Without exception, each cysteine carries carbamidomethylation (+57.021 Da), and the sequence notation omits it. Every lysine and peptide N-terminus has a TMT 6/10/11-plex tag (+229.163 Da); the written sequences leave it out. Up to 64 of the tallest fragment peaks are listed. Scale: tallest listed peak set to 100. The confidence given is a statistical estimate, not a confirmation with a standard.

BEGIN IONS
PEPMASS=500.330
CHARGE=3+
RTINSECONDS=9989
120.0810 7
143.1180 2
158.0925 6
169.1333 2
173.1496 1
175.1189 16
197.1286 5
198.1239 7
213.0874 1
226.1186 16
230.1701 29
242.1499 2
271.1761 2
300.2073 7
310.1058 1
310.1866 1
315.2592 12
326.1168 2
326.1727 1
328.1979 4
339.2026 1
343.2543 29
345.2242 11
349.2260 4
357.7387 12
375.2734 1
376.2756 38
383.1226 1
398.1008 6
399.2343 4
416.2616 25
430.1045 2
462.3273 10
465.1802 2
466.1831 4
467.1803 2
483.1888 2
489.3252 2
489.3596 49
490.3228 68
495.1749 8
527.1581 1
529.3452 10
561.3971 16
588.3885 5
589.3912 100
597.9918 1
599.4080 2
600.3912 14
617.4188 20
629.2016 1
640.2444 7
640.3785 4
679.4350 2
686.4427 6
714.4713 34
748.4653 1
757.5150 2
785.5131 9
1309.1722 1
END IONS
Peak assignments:
376.28 y1
489.36 y2
617.42 y3
714.47 y4
357.74 y4^2+
343.25 b1
490.32 b2
589.39 b3
686.44 b4
785.51 b5
599.41 y3-H2O
600.39 y3-NH3
349.23 y4-NH3^2+
315.26 a1
462.33 a2
561.40 a3
757.52 a5
169.13 int. VP-CO
197.13 int. VP
198.12 int. PQ-CO
226.12 int. PQ
242.15 int. QL
339.20 int. PQL
120.08 imm. F
230.17 whole tag
Match: IFVPVPQLK (confidence 0.99)
Theoretical neutral mass: 1497.9689 Da
Protein: Small ribosomal subunit protein eS7 (RPS7, P62081)
Species: Homo sapiens
Specificity: one end was not made by the enzyme

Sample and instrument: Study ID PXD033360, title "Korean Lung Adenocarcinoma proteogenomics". The material is from Homo sapiens. Conditions of this sample: material: lung tissue; clinical group: never-smoker lung adenocarcinoma without EGFR or ALK alteration; extract: tryptic peptides, high-pH reversed-phase fraction, global proteome; fraction: 11. The protein sample was treated with trypsin for digestion. Fragmentation by HCD; spectra measured on Q Exactive.